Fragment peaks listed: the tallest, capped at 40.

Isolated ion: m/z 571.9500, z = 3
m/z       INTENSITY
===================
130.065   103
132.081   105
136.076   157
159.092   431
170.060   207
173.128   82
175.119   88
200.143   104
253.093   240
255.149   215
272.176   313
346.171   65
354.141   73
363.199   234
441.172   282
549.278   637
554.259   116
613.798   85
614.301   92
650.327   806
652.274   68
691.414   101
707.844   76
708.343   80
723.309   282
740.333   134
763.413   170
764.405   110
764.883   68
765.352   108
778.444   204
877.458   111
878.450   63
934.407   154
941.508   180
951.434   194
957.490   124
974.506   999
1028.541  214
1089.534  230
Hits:
1) WLSTHDPNITWSTR (0.99)
Formula: C77H112N22O23 | Calculated monoisotopic mass: 1712.8271 Da | Precursor error: +0.6 ppm | Bond coverage: 10 of 13 | Taxon: Homo sapiens | Measured neutral mass: 1712.828 Da | Stretches of unproven order: W1-L2, S3-T4, S12-T13
Peak assignments:
974.506 y8
650.327 y5
549.278 y4
159.092 immonium W
272.176 a2
441.172 internal STHD
253.093 internal HD
363.199 y3
1089.534 y9
951.434 b8
763.413 y6
934.407 b8-NH3
740.333 b6
957.490 y8-NH3
877.458 y7
614.301 y10++ isotope
175.119 y1
613.798 y10++
708.343 y12++ isotope
707.844 y12++
354.141 internal THD
346.171 y3-NH3
Likely also present: ISYSGQFLVK [z=2] - y6 691.414, y7 778.444, y8 941.508, y9 1028.541

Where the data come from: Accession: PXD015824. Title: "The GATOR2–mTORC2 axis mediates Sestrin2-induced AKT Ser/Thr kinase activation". organism=Homo sapiens. The peptides come from proteins digested with trypsin. Measured on Orbitrap Fusion (HCD).